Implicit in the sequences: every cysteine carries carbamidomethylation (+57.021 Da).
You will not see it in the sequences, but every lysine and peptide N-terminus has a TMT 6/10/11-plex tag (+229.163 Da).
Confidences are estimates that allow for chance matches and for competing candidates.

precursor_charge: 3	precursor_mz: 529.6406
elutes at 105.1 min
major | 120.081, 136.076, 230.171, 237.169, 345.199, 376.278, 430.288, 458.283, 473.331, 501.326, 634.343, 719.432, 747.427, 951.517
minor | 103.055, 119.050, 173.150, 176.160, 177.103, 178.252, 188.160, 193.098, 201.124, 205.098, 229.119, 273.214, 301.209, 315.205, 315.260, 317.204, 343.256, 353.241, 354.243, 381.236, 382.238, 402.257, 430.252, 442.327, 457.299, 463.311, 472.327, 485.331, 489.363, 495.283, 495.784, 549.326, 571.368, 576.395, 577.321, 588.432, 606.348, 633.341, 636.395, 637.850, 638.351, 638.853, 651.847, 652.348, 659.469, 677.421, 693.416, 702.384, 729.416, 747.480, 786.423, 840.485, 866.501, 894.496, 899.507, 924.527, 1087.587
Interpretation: AEFGIFGYPK
Estimated confidence: very strong
Matched intensity: 65%
Bond coverage: 9 of 9
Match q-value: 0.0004
From protein: cysteine-S-conjugate beta-lyase (Dhaf_4223, B8FUG0)
Location: 58-67
Order not shown by the fragments: none
Marked peaks: imm. F 120.081 | imm. Y 136.076 | internal FG-CO 177.103 | internal FG 205.098 | cleaved tag 230.171 | y2²⁺ 237.169 | a1 273.214 | b1 301.209 | y1 376.278 | a2 402.257 | b2 430.252 | y2 473.331 | a3 549.326 | b3 577.321 | a4 606.348 | b4 634.343 | y3 636.395 | y4 693.416 | a5 719.432 | b5-H2O 729.416 | b5 747.427 | y5 840.485 | a6 866.501 | b6 894.496 | b7 951.517

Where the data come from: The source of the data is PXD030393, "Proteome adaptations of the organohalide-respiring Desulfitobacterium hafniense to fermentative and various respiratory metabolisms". The sample was prepared from Desulfitobacterium hafniense DCB-2. Peptides were generated by digestion with trypsin. MS/MS on Orbitrap Fusion Lumos, fragmentation by HCD.